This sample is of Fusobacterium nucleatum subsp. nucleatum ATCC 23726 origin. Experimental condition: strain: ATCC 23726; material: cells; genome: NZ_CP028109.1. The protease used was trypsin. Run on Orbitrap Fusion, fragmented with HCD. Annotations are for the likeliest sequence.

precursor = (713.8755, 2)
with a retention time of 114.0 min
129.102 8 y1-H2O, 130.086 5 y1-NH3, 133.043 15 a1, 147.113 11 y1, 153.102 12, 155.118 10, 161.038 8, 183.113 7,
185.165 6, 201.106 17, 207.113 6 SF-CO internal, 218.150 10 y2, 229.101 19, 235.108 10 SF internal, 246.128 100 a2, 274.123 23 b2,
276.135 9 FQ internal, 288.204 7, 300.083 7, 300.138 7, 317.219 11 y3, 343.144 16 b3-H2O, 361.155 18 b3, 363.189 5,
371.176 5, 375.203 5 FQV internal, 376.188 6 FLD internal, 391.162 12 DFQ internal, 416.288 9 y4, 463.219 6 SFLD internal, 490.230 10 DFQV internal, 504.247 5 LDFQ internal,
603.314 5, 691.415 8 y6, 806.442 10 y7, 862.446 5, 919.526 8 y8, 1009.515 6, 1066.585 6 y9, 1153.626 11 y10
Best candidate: C[Carbamidomethyl]LSFLDFQVVAK
Chance of being right: 35%
Also possible: C[Carbamidomethyl]ISFLDFQVVAK - 30%; C[Carbamidomethyl]LSFIDFQVVAK - 30%